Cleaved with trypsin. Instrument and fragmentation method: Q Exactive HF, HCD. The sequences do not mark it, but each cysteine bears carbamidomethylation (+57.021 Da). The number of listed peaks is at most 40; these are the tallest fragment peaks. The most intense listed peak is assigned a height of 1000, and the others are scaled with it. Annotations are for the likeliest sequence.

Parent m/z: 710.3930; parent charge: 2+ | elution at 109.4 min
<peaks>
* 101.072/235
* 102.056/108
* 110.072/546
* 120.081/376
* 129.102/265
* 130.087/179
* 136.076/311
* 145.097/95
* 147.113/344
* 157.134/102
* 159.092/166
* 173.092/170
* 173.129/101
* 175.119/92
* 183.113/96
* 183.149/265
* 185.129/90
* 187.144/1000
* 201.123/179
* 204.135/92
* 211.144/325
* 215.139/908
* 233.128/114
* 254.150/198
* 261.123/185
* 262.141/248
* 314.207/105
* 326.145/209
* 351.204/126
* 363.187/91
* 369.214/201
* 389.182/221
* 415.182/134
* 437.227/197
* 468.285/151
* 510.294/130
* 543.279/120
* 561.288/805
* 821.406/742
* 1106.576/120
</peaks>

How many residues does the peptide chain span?
It contains 13 residues.

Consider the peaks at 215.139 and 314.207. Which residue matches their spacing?
The two peaks differ by 99.068; this matches valine (V), residue mass 99.068.

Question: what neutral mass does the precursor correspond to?
First m/z − 1.00728, then × 2: 1418.771 Da.

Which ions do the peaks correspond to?
mz,ion
147.113,y1
262.141,y2
363.187,y3
561.288,y5
821.406,y7
1106.576,y10
215.139,b2
314.207,b3
129.102,y1-18
130.087,y1-17
543.279,y5-18
468.285,b5-18
187.144,a2
145.097,TA-28 internal
157.134,AI-28 internal
173.092,TA internal
173.129,VT-28 internal
183.113,VT-18 internal
183.149,IP-28 internal
185.129,AI internal
201.123,VT internal
211.144,IP internal
233.128,PY-28 internal
261.123,PY internal
415.182,PTTD internal
136.076,Y immonium

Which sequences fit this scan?
TLVTAIPYPTTDK
Reliability: 99%

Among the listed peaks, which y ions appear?
y1, y2, y3, y5, y7 and y10.

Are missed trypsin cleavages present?
Zero missed sites.

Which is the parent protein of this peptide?
VWFA domain-containing protein (CELE_T19D12.1, Q22579, Caenorhabditis elegans), residues 1062 to 1074; number of other genes with the same peptide: 1.